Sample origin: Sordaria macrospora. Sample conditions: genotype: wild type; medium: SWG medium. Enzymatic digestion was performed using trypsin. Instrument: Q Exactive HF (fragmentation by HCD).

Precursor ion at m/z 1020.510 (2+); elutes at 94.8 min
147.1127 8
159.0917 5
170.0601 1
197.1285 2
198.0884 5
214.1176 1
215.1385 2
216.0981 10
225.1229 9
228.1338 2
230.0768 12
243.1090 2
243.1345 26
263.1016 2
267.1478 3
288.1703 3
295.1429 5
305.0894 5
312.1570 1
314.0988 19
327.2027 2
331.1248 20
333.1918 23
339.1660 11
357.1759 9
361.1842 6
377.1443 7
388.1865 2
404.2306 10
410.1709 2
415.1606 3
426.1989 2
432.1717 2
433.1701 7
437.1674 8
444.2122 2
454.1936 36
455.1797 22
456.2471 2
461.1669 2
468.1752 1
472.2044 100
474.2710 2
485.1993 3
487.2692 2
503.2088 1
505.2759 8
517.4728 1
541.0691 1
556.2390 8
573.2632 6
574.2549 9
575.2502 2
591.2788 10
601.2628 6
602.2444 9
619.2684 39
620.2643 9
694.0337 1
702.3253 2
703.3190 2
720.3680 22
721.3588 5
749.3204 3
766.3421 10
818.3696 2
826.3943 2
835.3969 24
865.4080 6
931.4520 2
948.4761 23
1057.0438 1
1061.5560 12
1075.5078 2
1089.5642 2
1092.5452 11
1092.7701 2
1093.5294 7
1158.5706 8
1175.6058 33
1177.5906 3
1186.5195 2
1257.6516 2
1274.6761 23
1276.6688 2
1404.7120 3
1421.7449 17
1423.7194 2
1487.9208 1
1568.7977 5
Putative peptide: [Formyl]-LTNDFFVNLLDTNTAWK (prob. 70%); or LT[Formyl]NDFFVNLLDTNTAWK (prob. 10%)
Too few site-determining ions to place the modification firmly.
Fragment assignments under the best match: y1 (147.1127); y2 (333.1918); y3 (404.2306); y4 (505.2759); y6 (720.3680); y7 (835.3969); y8 (948.4761); y9 (1061.5560); y10 (1175.6058); y11 (1274.6761); y12 (1421.7449); y13 (1568.7977); b2 (243.1345); b3 (357.1759); b4 (472.2044); b5 (619.2684); b6 (766.3421); b7 (865.4080); b9 (1092.5452); y4-H2O (487.2692); y7-NH3 (818.3696); y8-NH3 (931.4520); y10-NH3 (1158.5706); y11-NH3 (1257.6516); y12-NH3 (1404.7120); b2-H2O (225.1229); b3-H2O (339.1660); b4-H2O (454.1936); b4-NH3 (455.1797); b5-H2O (601.2628); b5-NH3 (602.2444); b6-NH3 (749.3204); b9-NH3 (1075.5078); a2 (215.1385); a4 (444.2122); a5 (591.2788); internal TN-H2O (198.0884); internal VN (214.1176); internal TN (216.0981); internal NL (228.1338); internal ND (230.0768); internal DF (263.1016); internal FF-CO (267.1478); internal FF (295.1429); internal VNL (327.2027); internal TND (331.1248); internal FVN (361.1842); internal NDF (377.1443); internal DFF (410.1709); internal DTNT (432.1717); internal NLLD (456.2471); internal FVNL (474.2710); W immonium (159.0917)